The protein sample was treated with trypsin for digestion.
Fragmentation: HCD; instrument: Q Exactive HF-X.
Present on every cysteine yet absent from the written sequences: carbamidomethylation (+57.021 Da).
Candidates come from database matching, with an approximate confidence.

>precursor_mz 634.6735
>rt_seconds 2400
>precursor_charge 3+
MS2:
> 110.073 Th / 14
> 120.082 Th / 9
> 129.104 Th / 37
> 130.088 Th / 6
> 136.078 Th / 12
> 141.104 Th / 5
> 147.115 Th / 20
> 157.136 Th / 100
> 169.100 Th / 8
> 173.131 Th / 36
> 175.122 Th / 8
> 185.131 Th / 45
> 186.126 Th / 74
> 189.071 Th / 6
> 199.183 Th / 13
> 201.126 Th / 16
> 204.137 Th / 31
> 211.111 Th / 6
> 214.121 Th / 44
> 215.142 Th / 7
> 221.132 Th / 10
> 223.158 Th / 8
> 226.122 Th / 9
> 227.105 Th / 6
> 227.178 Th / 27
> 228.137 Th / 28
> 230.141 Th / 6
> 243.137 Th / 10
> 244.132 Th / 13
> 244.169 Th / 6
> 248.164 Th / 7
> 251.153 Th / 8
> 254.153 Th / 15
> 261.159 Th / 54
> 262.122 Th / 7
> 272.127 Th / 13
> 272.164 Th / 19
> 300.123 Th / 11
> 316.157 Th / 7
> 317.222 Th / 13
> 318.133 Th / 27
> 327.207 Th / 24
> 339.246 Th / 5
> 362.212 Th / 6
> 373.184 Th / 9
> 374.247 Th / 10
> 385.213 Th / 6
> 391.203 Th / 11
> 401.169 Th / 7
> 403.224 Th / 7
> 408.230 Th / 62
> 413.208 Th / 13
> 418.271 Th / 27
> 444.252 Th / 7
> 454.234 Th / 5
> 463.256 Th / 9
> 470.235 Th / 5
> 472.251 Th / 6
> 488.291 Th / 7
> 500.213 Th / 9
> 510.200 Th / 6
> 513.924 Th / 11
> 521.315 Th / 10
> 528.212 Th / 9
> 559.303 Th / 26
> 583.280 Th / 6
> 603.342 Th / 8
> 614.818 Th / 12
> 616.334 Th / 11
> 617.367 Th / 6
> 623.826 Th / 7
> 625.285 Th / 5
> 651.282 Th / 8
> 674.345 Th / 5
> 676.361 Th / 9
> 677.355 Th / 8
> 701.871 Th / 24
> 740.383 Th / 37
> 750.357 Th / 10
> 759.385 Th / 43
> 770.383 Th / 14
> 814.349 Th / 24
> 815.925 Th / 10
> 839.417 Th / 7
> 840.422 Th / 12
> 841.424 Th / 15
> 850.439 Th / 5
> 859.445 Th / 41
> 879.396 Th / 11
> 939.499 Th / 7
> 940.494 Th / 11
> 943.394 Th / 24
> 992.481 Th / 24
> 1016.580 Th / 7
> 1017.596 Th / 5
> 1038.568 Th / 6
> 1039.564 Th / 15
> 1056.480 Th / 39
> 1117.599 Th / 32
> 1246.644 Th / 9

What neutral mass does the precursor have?
1900.999 Da, the result of (m/z minus 1.00728) times 3.

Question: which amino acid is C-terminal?
Lysine [K].

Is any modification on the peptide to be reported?
None.

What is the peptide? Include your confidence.
ALSIDGVEPTDKNVTTNK - very strong

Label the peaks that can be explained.
m/z 157.14: a2
m/z 261.16: y2
m/z 185.13: b2
m/z 759.39: y14^2+
m/z 859.45: y16^2+
m/z 129.10: y1-18
m/z 1117.60: y10
m/z 559.30: y10^2+
m/z 701.87: y13^2+
m/z 147.12: y1
m/z 272.16: b3
m/z 254.15: b3-18
m/z 244.13: y2-17
m/z 272.13: int(DGV)
m/z 614.82: y11-18^2+
m/z 815.93: y15^2+
m/z 1246.64: y11
m/z 463.26: y4
m/z 623.83: y11^2+
m/z 401.17: int(DGVE)
m/z 316.16: int(SID)
m/z 362.21: y3
m/z 385.21: int(IDGV)
m/z 244.17: a3
m/z 130.09: y1-17
m/z 850.44: y16-18^2+

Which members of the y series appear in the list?
y1, y2, y3, y4, y10, y11, y13, y14, y15 and y16.

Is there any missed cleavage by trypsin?
1 in total, after K12.

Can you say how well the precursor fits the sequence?
The calculated m/z is 634.6653, so the error is +12.9 ppm.